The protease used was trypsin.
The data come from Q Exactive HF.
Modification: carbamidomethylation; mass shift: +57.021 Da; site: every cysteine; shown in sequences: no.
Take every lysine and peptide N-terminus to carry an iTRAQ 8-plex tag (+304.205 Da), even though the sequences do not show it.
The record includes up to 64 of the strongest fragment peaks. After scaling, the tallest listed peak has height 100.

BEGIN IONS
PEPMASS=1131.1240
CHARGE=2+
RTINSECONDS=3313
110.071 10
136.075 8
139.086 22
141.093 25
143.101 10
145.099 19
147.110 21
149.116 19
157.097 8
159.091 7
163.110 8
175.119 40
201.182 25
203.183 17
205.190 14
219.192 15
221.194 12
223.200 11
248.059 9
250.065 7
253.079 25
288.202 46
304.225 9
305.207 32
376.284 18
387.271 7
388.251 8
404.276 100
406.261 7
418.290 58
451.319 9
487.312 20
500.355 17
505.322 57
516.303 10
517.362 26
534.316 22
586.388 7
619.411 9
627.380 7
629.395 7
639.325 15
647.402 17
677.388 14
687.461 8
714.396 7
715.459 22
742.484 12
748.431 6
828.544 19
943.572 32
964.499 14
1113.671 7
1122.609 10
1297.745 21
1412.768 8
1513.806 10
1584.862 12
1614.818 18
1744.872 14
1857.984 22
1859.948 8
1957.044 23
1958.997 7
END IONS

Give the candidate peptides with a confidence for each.
VLCATDQNALELEILVR
Match probability: 99%

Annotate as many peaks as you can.
175.119 (y1 +R), 387.271 (y3 +LV), 500.355 (y4 +I), 629.395 (y5 +E), 742.484 (y6 +L), 1297.745 (y11), 1412.768 (y12 +D), 1513.806 (y13 +T), 1584.862 (y14 +A), 1744.872 (y15 +C), 1857.984 (y16 +L), 404.276 (b1 +V), 517.362 (b2 +L), 677.388 (b3 +C), 748.431 (b4 +A), 964.499 (b6 +TD), 1614.818 (b12-H2O), 376.284 (a1), 1122.609 (p-NH3 2+)